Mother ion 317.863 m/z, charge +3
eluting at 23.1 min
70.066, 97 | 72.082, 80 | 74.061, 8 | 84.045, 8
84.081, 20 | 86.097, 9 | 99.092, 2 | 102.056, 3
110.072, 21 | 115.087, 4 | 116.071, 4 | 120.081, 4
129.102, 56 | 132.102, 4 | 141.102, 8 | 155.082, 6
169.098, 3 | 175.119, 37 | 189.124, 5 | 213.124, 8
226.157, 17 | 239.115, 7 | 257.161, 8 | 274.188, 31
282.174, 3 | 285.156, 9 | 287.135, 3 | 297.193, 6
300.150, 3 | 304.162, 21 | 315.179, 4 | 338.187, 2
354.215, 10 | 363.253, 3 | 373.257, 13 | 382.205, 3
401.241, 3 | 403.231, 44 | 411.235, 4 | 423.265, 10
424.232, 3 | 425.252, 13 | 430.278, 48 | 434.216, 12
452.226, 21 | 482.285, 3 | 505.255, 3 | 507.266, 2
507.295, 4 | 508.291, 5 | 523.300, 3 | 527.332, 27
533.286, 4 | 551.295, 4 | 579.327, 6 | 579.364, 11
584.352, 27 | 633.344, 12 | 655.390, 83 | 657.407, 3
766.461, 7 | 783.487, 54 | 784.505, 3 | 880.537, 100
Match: APKAGPGVVR (very strong, 99%)
Modifications: none
Molecular formula: C42H74N14O11
Theoretical neutral mass: 950.5661 Da
Intensity explained: 67%
Bond coverage: 9 of 9
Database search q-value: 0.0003
From protein: Microtubule-associated protein RP/EB family member 1 (MAPRE1, Q15691)
Species: Homo sapiens
Precursor neutral mass: 950.567 Da
Marked peaks: 70.066 is immonium P, 72.082 is immonium V, 84.081 is immonium K-NH3, 141.102 is a2, 155.082 is internal GP, 169.098 is b2, 175.119 is y1, 226.157 is internal PK, 257.161 is y2-NH3, 274.188 is y2, 297.193 is b3, 354.215 is internal PKAG, 373.257 is y3, 425.252 is b5, 430.278 is y4, 508.291 is internal PKAGPG, 527.332 is y5, 579.327 is b7, 584.352 is y6, 655.390 is y7, 766.461 is y8-NH3, 783.487 is y8, 880.537 is y9

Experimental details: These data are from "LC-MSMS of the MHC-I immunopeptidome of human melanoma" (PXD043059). Organism: Homo sapiens. Recorded for this sample: extract: MHC class I immunoprecipitated peptides. Take into account that no protease digestion was applied to these peptides. Mass spectrometer used: orbitrap.